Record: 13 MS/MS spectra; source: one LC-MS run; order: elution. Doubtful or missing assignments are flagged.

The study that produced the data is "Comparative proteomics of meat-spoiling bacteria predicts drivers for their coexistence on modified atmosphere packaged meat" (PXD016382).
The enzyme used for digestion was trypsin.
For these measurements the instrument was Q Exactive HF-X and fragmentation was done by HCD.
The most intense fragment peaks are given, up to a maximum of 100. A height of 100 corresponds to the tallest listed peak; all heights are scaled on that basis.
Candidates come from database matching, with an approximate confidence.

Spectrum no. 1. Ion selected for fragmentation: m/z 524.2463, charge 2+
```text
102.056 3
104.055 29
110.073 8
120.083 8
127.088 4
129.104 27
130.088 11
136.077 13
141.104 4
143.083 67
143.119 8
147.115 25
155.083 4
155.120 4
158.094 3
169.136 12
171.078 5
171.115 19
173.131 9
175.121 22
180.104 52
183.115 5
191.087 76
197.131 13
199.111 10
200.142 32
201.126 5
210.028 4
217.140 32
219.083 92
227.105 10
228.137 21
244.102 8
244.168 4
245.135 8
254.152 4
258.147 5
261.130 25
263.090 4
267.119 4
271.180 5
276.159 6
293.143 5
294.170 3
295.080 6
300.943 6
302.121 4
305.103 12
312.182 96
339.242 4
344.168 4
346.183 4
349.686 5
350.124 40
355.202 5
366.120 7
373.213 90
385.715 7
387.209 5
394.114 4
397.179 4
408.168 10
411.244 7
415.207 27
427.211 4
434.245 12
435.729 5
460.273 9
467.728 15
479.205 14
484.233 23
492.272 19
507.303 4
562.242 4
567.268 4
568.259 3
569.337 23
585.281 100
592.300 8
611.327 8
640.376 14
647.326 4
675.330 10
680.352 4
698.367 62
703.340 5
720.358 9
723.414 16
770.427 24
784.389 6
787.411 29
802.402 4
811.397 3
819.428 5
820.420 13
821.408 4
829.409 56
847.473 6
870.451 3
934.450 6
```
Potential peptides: {"SMMITGDHR": "99%"}
Precursor mass error: +13.7 ppm; Matched intensity: 44%; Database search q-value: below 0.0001
Interpreted peaks: 175.121 (y1), 312.182 (y2), 427.211 (y3), 484.233 (y4), 585.281 (y5), 293.143 (y5++), 698.367 (y6), 349.686 (y6++), 829.409 (y7), 415.207 (y7++), 219.083 (b2), 350.124 (b3), 158.094 (y1-NH3), 294.170 (y2-H2O), 567.268 (y5-H2O), 568.259 (y5-NH3), 680.352 (y6-H2O), 811.397 (y7-H2O), 191.087 (a2), 217.140 (internal MI-CO), 245.135 (internal MI), 263.090 (internal MM), 346.183 (internal MIT), 104.055 (imm M), 110.073 (imm H)
Apparently also in the isolation window: LM[Oxidation]M[Oxidation]APVPEK [z=2] - 147.115 (y1), 261.130 (b2), 276.159 (y2), 373.213 (y3), 408.168 (b3), 479.205 (b4), 569.337 (y5), 640.376 (y6), 675.330 (b6), 787.411 (y7), 934.450 (y8)

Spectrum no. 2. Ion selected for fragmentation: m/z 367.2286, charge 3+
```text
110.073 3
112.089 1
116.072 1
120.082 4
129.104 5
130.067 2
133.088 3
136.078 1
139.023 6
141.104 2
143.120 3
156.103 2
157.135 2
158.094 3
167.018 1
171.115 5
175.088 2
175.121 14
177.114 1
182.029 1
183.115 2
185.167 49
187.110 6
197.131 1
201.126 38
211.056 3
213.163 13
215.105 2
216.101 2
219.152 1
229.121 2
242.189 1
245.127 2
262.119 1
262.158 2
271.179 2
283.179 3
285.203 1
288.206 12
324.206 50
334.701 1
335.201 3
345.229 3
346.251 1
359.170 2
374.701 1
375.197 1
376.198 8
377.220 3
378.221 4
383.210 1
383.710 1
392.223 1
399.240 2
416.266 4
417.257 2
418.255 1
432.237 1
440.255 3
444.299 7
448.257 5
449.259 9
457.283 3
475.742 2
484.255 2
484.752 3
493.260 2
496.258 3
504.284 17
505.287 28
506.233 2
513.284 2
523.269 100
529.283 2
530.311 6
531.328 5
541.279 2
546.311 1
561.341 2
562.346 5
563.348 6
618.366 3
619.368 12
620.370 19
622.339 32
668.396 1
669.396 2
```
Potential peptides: {"KISQLNQLR": "45%", "KLSQLNQLR": "45%"}
Interpreted peaks, taking the likeliest candidate: 175.121 (y1), 288.206 (y2), 416.266 (y3), 530.311 (y4), 242.189 (b2), 457.283 (b4), 158.094 (y1-NH3), 271.179 (y2-NH3), 399.240 (y3-NH3), 513.284 (y4-NH3), 440.255 (b4-NH3), 112.089 (imm R-NH3)

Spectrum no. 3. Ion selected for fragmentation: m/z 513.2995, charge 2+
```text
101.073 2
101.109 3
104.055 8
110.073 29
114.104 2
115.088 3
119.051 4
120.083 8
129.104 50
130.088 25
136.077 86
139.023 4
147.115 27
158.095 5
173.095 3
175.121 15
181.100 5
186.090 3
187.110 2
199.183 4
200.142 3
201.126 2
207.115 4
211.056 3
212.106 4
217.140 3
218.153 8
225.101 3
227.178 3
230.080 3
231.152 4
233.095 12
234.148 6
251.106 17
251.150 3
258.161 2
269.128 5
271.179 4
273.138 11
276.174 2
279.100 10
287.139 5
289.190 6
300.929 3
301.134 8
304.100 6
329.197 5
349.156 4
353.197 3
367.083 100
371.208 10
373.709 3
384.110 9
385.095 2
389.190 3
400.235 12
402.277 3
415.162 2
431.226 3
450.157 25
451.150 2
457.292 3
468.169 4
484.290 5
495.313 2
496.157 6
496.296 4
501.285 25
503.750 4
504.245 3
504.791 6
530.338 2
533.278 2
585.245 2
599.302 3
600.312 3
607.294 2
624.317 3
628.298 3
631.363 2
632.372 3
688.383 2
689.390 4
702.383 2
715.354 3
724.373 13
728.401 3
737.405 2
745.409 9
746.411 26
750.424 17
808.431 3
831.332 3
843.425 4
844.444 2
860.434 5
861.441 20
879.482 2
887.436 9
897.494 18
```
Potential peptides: {"KFGYQIAAK": "99%"}
Precursor mass error: +13.5 ppm; Matched intensity: 34%; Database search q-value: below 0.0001
Interpreted peaks: 147.115 (y1), 218.153 (y2), 289.190 (y3), 402.277 (y4), 530.338 (y5), 750.424 (y7), 897.494 (y8), 276.174 (b2), 624.317 (b5), 737.405 (b6), 879.482 (b8), 129.104 (y1-H2O), 130.088 (y1-NH3), 200.142 (y2-H2O), 201.126 (y2-NH3), 271.179 (y3-H2O), 258.161 (b2-H2O), 607.294 (b5-NH3), 101.109 (a1), 504.791 (precursor-NH3++), 349.156 (internal GYQ), 101.073 (imm Q), 120.083 (imm F), 136.077 (imm Y)

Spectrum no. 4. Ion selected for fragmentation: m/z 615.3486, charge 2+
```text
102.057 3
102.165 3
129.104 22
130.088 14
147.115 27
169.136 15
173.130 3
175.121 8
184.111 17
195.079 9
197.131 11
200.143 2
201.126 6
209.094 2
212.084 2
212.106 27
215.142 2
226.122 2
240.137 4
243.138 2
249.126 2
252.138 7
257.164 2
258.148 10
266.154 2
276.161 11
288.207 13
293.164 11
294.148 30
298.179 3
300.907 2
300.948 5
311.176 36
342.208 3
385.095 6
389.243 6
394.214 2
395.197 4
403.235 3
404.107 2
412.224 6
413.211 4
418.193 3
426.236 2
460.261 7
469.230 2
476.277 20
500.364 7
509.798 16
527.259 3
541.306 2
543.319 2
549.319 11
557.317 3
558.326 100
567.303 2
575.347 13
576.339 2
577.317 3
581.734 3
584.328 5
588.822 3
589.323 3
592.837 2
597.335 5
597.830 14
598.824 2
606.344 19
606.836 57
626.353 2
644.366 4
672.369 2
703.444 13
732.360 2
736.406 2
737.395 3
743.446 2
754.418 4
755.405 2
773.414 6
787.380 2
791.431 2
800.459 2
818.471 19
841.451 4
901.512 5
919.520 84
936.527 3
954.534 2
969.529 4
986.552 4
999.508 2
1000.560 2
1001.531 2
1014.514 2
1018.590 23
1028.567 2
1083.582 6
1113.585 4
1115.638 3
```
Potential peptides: {"NPVTDKVSLEK": "99%"}
Precursor mass error: +13.3 ppm; Matched intensity: 80%; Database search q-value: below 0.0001
Interpreted peaks: 147.115 (y1), 276.161 (y2), 389.243 (y3), 476.277 (y4), 575.347 (y5), 703.444 (y6), 818.471 (y7), 919.520 (y8), 460.261 (y8++), 1018.590 (y9), 509.798 (y9++), 1115.638 (y10), 558.326 (y10++), 212.106 (b2), 311.176 (b3), 412.224 (b4), 754.418 (b7), 841.451 (b8), 954.534 (b9), 1083.582 (b10), 129.104 (y1-H2O), 130.088 (y1-NH3), 258.148 (y2-H2O), 800.459 (y7-H2O), 901.512 (y8-H2O), 549.319 (y10-H2O++), 195.079 (b2-NH3), 293.164 (b3-H2O), 294.148 (b3-NH3), 394.214 (b4-H2O), 395.197 (b4-NH3), 736.406 (b7-H2O), 737.395 (b7-NH3), 936.527 (b9-H2O), 184.111 (a2), 606.344 (precursor-H2O++), 606.836 (precursor-NH3++), 169.136 (internal PV-CO), 173.130 (internal VT-CO), 197.131 (internal PV), 201.126 (internal VT), 215.142 (internal LE-CO), 243.138 (internal LE), 298.179 (internal PVT), 413.211 (internal PVTD), 541.306 (internal PVTDK), 102.057 (imm E)

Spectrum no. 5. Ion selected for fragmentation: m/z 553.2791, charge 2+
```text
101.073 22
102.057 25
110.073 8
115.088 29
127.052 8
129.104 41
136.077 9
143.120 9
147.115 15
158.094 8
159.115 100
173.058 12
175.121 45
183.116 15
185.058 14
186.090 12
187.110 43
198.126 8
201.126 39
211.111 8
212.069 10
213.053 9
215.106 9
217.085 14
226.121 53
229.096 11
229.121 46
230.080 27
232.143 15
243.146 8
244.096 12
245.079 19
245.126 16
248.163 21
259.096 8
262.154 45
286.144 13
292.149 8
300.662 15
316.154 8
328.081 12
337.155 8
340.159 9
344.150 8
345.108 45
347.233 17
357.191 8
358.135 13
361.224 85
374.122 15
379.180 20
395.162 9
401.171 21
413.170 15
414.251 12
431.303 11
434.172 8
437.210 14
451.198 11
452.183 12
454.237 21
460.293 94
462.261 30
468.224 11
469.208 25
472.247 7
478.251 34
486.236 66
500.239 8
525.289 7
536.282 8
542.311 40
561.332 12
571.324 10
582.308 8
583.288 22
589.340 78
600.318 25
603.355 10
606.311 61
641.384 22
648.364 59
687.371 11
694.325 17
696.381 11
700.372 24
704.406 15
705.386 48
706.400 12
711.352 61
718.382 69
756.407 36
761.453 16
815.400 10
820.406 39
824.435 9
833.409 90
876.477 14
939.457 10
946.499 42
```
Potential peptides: {"GDLDVQVM[Oxidation]GR": "90%"}
Precursor mass error: +18.3 ppm; Matched intensity: 20%; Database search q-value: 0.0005
Interpreted peaks: 175.121 (y1), 232.143 (y2), 379.180 (y3), 478.251 (y4), 606.311 (y5), 705.386 (y6), 820.406 (y7), 173.058 (b2), 286.144 (b3), 401.171 (b4), 500.239 (b5), 158.094 (y1-NH3), 414.251 (y4-CH4SO), 542.311 (y5-CH4SO), 641.384 (y6-CH4SO), 756.407 (y7-CH4SO), 472.247 (a5), 101.073 (imm Q)

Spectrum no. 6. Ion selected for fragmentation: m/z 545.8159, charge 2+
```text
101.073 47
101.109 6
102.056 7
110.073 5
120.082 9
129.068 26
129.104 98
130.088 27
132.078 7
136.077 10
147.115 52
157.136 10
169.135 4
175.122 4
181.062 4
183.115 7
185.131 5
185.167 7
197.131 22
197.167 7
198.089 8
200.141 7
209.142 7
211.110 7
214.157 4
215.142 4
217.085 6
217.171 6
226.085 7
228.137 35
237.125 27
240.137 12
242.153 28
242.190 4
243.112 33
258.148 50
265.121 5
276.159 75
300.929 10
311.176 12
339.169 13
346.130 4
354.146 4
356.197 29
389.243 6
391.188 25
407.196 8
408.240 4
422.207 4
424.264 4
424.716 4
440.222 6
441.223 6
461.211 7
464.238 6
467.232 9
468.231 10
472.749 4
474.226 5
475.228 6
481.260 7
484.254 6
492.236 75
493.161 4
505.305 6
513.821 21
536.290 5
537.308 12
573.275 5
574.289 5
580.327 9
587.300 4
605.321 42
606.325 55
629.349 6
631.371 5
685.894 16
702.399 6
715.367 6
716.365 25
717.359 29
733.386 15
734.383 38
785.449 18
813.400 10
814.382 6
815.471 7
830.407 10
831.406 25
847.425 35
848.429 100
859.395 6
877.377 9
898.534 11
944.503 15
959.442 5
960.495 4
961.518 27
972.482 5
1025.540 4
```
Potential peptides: {"KLAM[Oxidation]ELLEK": "90%"}
Precursor mass error: +6.3 ppm; Matched intensity: 27%; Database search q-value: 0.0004
Interpreted peaks: 147.115 (y1), 276.159 (y2), 389.243 (y3), 631.371 (y5), 242.190 (b2), 702.399 (b6), 815.471 (b7), 408.240 (b7++), 944.503 (b8), 129.104 (y1-H2O), 130.088 (y1-NH3), 258.148 (y2-H2O), 785.449 (y7-CH4SO), 898.534 (y8-CH4SO), 464.238 (b8-NH3++), 101.109 (a1), 513.821 (precursor-CH4SO++), 537.308 (precursor-NH3++), 102.056 (imm E)
Apparently also in the isolation window: GALNQITDEK [z=2] - 129.068 (b2), 242.153 (b3), 356.197 (b4), 391.188 (y3), 484.254 (b5), 492.236 (y4), 605.321 (y5), 847.425 (y7)

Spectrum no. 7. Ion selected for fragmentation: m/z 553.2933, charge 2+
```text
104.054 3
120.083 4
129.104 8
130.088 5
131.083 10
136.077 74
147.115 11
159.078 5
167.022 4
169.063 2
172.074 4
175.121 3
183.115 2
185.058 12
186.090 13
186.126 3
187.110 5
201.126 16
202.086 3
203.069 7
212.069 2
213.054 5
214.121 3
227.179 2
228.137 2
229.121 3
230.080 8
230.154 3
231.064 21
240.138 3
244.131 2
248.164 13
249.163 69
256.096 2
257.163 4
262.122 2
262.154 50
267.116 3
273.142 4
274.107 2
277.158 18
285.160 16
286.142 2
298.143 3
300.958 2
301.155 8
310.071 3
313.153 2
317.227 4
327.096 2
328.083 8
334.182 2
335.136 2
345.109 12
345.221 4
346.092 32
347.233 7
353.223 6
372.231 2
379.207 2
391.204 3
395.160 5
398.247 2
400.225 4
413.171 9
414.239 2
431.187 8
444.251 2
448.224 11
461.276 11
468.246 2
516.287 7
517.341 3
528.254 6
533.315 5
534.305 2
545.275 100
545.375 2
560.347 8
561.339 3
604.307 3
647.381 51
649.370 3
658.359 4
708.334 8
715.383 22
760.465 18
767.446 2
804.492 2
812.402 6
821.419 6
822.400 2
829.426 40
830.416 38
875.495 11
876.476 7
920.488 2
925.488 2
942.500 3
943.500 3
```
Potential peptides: {"YLNGIPADSR": "98%"}
Precursor mass error: +14.2 ppm; Matched intensity: 47%; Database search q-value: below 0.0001
Interpreted peaks: 175.121 (y1), 262.154 (y2), 545.275 (y5), 273.142 (y5++), 715.383 (y7), 829.426 (y8), 277.158 (b2), 391.204 (b3), 448.224 (b4), 658.359 (b6), 812.402 (y8-NH3), 925.488 (y9-NH3), 249.163 (a2), 172.074 (internal NG), 185.058 (internal DS-H2O), 203.069 (internal DS), 228.137 (internal LN), 256.096 (internal ADS-H2O), 274.107 (internal ADS), 285.160 (internal LNG), 398.247 (internal LNGI), 136.077 (imm Y)
Apparently also in the isolation window: DNDISVNVTK [z=2] - 147.115 (y1), 230.080 (b2), 248.164 (y2), 345.109 (b3), 347.233 (y3), 461.276 (y4), 560.347 (y5), 647.381 (y6), 760.465 (y7), 875.495 (y8)

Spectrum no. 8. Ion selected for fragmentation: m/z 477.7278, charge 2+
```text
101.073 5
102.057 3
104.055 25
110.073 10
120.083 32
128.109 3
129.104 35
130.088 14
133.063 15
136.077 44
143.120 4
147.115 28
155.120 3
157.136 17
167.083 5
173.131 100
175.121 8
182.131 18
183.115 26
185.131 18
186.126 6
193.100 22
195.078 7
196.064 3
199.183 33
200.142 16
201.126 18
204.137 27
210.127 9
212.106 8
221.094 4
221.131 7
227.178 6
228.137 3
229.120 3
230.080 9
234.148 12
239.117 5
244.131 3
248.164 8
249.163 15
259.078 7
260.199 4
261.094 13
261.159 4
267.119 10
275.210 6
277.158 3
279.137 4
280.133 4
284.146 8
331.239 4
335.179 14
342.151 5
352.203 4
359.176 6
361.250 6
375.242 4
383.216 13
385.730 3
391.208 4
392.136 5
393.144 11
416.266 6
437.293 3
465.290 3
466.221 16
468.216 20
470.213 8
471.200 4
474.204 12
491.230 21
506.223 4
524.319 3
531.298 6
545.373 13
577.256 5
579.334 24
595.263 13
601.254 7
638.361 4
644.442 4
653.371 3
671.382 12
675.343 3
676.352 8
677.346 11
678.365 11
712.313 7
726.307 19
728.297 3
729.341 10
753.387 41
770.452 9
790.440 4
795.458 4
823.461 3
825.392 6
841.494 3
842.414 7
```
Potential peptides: {"EM[Oxidation]FDLQR": "90%"}
Precursor mass error: +14.0 ppm; Matched intensity: 9%; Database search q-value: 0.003
Interpreted peaks: 175.121 (y1), 416.266 (y3), 531.298 (y4), 678.365 (y5), 259.078 (b2-H2O), 102.057 (a1), 101.073 (imm Q), 104.055 (imm M), 120.083 (imm F)
Apparently also in the isolation window: QVMEMMGK [z=2] - 147.115 (y1), 204.137 (y2), 228.137 (b2), 335.179 (y3), 359.176 (b3), 466.221 (y4), 595.263 (y5), 726.307 (y6)

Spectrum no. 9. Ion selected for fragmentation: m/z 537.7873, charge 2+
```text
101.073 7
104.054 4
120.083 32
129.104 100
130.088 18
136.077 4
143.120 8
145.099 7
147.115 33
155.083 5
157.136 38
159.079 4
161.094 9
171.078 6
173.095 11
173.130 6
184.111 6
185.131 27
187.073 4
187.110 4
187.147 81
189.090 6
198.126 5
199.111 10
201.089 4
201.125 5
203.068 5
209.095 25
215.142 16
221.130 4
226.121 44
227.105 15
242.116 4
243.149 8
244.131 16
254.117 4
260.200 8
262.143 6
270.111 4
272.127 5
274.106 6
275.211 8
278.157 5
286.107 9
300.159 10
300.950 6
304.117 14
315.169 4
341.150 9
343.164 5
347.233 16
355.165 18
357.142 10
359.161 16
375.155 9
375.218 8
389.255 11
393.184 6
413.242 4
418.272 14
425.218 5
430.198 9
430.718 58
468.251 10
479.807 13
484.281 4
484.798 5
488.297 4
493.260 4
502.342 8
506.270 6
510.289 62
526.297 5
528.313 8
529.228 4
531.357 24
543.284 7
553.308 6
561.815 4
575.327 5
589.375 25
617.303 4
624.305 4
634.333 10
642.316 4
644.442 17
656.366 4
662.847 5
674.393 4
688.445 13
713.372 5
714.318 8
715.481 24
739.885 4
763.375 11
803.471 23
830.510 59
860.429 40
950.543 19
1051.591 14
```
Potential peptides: {"TLPEQIMDK": "99%"}
Precursor mass error: +16.1 ppm; Matched intensity: 34%; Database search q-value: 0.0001
Interpreted peaks: 147.115 (y1), 262.143 (y2), 393.184 (y3), 506.270 (y4), 634.333 (y5), 763.375 (y6), 860.429 (y7), 430.718 (y7++), 215.142 (b2), 129.104 (y1-H2O), 130.088 (y1-NH3), 244.131 (y2-H2O), 617.303 (y5-NH3), 187.147 (a2), 355.165 (internal PEQ), 468.251 (internal LPEQ), 714.318 (internal PEQIMD), 101.073 (imm Q), 104.054 (imm M)

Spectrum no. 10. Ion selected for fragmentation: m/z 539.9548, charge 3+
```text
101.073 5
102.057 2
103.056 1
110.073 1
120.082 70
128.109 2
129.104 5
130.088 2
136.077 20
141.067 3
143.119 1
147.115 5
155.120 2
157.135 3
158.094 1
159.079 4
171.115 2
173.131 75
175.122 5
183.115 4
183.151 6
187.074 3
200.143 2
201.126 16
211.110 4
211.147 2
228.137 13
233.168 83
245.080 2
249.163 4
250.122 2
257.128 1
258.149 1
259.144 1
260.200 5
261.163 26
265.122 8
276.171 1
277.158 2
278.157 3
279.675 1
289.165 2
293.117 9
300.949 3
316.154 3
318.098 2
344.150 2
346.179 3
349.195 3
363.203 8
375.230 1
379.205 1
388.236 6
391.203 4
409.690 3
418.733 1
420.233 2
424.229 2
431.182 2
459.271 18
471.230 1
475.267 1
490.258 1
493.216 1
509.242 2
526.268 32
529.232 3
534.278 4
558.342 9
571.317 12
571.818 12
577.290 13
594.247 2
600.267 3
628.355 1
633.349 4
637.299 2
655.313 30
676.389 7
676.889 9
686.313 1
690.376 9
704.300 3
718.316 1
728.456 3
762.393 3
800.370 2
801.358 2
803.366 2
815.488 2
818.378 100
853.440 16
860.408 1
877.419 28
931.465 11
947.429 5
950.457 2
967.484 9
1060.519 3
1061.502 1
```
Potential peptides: {"KMADEEVSGLVAVNR": "90%"}
Precursor mass error: +14.4 ppm; Matched intensity: 8%; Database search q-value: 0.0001
Interpreted peaks: 175.122 (y1), 289.165 (y2), 388.236 (y3), 459.271 (y4), 558.342 (y5), 279.675 (y5++), 728.456 (y7), 815.488 (y8), 704.300 (b6), 803.366 (b7), 947.429 (b9), 1060.519 (b10), 158.094 (y1-NH3), 534.278 (precursor-NH3+++), 102.057 (imm E)
Apparently also in the isolation window: INYISDDIK [z=2] - 147.115 (y1), 228.137 (b2), 260.200 (y2), 375.230 (y3), 391.203 (b3), 490.258 (y4), 577.290 (y5), 690.376 (y6), 853.440 (y7), 967.484 (y8)

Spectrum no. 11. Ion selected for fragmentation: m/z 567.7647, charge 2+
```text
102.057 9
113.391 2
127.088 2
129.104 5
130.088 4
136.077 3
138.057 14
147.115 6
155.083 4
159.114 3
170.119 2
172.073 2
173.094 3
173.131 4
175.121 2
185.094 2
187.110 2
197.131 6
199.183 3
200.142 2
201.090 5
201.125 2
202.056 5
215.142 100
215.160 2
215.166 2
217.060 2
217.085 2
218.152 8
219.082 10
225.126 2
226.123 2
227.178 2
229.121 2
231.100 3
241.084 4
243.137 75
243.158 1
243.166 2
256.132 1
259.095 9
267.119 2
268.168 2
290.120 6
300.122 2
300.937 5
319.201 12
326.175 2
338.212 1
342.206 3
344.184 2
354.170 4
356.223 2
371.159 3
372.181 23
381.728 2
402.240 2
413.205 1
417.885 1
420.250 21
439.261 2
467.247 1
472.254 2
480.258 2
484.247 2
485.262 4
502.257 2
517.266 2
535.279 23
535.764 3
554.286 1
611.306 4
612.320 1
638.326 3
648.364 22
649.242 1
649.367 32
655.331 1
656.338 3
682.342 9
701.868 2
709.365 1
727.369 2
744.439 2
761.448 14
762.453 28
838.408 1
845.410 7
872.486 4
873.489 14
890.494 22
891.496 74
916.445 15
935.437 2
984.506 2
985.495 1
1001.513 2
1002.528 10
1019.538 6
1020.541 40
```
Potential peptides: {"AM[Oxidation]AYAMFASR": "90%"}
Precursor mass error: +13.3 ppm; Matched intensity: 8%; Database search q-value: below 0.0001
Interpreted peaks: 175.121 (y1), 480.258 (y4), 611.306 (y5), 682.342 (y6), 845.410 (y7), 916.445 (y8), 219.082 (b2), 290.120 (b3), 155.083 (b2-CH4SO), 226.123 (b3-CH4SO), 535.764 (precursor-CH4SO++), 136.077 (imm Y)
Apparently also in the isolation window: IEELLDTTAK [z=2] - 147.115 (y1), 218.152 (y2), 243.137 (b2), 319.201 (y3), 372.181 (b3), 420.250 (y4), 535.279 (y5), 648.364 (y6), 761.448 (y7), 890.494 (y8), 1019.538 (y9)

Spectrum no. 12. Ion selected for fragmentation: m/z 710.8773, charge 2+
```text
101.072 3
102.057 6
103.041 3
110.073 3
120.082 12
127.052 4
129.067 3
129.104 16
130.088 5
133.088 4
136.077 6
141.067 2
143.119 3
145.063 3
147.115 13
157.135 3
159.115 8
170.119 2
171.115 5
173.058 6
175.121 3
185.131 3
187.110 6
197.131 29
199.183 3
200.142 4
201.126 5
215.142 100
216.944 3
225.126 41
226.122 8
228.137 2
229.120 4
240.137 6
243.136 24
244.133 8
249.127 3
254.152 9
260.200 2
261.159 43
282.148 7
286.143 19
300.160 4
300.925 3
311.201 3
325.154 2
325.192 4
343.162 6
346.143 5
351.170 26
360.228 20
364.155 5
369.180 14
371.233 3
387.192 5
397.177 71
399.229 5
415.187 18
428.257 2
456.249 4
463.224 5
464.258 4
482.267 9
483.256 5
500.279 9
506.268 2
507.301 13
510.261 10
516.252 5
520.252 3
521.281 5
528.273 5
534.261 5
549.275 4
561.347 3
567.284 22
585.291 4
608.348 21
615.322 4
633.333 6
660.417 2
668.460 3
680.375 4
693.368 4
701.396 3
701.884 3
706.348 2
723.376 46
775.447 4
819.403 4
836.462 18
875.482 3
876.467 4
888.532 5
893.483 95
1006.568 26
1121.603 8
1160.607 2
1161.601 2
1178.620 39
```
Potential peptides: {"ELGDLGIDTFVNK": "99%"}
Precursor mass error: +10.9 ppm; Matched intensity: 74%; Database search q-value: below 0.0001
Interpreted peaks: 147.115 (y1), 261.159 (y2), 360.228 (y3), 507.301 (y4), 608.348 (y5), 723.376 (y6), 836.462 (y7), 893.483 (y8), 1006.568 (y9), 1121.603 (y10), 1178.620 (y11), 243.136 (b2), 300.160 (b3), 415.187 (b4), 528.273 (b5), 585.291 (b6), 129.104 (y1-H2O), 130.088 (y1-NH3), 244.133 (y2-NH3), 706.348 (y6-NH3), 1160.607 (y11-H2O), 1161.601 (y11-NH3), 225.126 (b2-H2O), 282.148 (b3-H2O), 397.177 (b4-H2O), 510.261 (b5-H2O), 567.284 (b6-H2O), 680.375 (b7-H2O), 102.057 (a1), 215.142 (a2), 387.192 (a4), 500.279 (a5), 143.119 (internal LG-CO), 145.063 (internal GD-CO), 171.115 (internal LG), 173.058 (internal GD), 201.126 (internal DL-CO), 229.120 (internal DL), 249.127 (internal TF), 286.143 (internal LGD), 346.143 (internal DTF-H2O), 364.155 (internal DTF), 399.229 (internal LGDL), 463.224 (internal DTFV), 120.082 (imm F)

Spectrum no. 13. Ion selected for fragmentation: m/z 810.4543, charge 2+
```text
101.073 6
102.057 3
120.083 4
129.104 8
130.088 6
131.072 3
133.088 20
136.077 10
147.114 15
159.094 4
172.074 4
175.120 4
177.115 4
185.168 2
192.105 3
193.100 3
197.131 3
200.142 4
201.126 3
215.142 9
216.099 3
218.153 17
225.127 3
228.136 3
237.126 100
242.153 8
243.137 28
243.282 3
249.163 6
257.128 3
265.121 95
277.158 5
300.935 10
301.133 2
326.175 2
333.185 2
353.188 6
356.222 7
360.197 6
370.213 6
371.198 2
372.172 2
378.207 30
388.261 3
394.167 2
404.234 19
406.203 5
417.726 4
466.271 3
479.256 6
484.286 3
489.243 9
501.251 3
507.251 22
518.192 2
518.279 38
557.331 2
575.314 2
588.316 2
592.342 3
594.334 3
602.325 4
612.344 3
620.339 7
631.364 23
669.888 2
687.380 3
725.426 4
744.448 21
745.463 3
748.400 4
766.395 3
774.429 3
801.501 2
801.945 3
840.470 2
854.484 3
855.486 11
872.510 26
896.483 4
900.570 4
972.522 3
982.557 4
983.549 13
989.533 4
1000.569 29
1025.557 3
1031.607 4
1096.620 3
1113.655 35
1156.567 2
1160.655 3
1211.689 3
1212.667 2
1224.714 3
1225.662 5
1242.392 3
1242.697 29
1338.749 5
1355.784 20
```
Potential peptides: {"TYLELQQLLNWAK": "99%"}
Precursor mass error: +13.7 ppm; Matched intensity: 83%; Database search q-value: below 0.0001; Protein match: UDP-N-acetylenolpyruvoylglucosamine reductase (murB, A0ABS7V360)
Interpreted peaks: 147.114 (y1), 218.153 (y2), 404.234 (y3), 518.279 (y4), 631.364 (y5), 744.448 (y6), 872.510 (y7), 1000.569 (y8), 1113.655 (y9), 557.331 (y9++), 1242.697 (y10), 1355.784 (y11), 265.121 (b2), 378.207 (b3), 507.251 (b4), 620.339 (b5), 748.400 (b6), 989.533 (b8), 129.104 (y1-H2O), 130.088 (y1-NH3), 200.142 (y2-H2O), 201.126 (y2-NH3), 501.251 (y4-NH3), 855.486 (y7-NH3), 983.549 (y8-NH3), 1096.620 (y9-NH3), 1225.662 (y10-NH3), 1338.749 (y11-NH3), 669.888 (y11-NH3++), 360.197 (b3-H2O), 489.243 (b4-H2O), 602.325 (b5-H2O), 972.522 (b8-NH3), 237.126 (a2), 479.256 (a4), 592.342 (a5), 801.945 (precursor-NH3++), 215.142 (internal LE-CO), 225.127 (internal LE-H2O), 228.136 (internal LN), 242.153 (internal LQ), 243.137 (internal LE), 249.163 (internal YL-CO), 257.128 (internal QQ), 277.158 (internal YL), 301.133 (internal NW), 353.188 (internal ELQ-H2O), 356.222 (internal LEL), 370.213 (internal LQQ), 371.198 (internal ELQ), 372.172 (internal NWA), 406.203 (internal YLE), 101.073 (imm Q), 102.057 (imm E), 136.077 (imm Y), 159.094 (imm W)